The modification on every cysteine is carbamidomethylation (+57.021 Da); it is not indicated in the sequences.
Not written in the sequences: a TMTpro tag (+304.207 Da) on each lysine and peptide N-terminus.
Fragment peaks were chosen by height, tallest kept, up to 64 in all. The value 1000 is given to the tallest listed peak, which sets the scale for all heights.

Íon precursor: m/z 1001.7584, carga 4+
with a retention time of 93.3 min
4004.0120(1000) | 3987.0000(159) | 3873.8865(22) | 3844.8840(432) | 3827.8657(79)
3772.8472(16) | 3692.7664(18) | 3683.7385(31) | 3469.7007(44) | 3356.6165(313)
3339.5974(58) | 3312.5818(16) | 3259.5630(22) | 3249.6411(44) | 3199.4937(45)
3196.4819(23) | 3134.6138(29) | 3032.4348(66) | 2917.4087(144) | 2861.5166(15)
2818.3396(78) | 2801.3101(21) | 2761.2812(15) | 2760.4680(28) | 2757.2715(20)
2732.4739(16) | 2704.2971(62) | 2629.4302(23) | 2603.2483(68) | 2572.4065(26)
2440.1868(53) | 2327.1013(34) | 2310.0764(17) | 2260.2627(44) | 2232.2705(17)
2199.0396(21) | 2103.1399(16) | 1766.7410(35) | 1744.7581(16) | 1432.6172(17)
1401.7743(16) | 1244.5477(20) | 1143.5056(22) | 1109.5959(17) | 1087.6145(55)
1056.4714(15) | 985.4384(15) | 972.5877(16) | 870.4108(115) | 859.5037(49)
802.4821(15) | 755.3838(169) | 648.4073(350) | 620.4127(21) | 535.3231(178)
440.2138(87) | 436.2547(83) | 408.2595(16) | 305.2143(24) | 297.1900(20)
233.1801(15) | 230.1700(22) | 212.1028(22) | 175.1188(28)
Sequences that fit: no reliable match
Neutral mass: 4003.004 Da

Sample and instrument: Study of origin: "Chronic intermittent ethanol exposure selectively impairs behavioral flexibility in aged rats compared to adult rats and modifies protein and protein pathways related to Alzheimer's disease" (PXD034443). Origin (species): Rattus norvegicus. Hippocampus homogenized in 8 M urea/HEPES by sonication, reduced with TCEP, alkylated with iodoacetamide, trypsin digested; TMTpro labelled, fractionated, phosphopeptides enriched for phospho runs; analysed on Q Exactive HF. The sample: material: hippocampus; time: aged (70 weeks old at start); tmt mix: ethanol gavage and water gavage rats; fraction: 14. The enzyme used for digestion was trypsin. Tandem mass spectra were obtained on Q Exactive HF.